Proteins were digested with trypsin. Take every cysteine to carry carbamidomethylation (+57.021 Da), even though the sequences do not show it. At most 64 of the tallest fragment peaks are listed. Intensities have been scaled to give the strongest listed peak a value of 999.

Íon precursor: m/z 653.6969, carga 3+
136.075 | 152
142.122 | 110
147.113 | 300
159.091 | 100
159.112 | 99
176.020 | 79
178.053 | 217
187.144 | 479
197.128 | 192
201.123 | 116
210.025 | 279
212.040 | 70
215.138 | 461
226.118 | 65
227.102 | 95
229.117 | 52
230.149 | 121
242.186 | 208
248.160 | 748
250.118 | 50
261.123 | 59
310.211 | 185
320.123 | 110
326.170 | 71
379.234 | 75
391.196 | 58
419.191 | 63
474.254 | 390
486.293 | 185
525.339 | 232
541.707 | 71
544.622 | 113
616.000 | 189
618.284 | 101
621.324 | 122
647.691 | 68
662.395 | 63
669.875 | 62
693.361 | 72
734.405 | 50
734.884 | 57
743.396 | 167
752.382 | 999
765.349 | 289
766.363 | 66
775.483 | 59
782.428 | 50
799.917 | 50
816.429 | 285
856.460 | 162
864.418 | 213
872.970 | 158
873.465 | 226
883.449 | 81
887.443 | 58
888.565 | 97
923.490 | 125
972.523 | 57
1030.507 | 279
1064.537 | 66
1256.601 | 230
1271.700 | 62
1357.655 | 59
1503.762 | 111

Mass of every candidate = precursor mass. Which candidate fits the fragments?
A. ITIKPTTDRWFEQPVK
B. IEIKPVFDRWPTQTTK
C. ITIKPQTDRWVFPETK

Answer: C

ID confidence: near certain, 99%
Identified fragments:
147.113: y1
159.091: immonium W
187.144: a2
197.128: b2-H2O
215.138: b2
226.118: PQ internal
227.102: PE internal
229.117: y4-NH3++
230.149: y2-H2O
242.186: IK internal
248.160: y2
310.211: b3-H2O
474.254: y4
544.622: y13+++
616.000: y15+++
621.324: y5
647.691: parent-H2O+++
669.875: b11++
734.405: b12-H2O++
752.382: y12++
816.429: y13++
856.460: b14++
872.970: y14++
873.465: y14++ iso1
923.490: y15++
1503.762: y12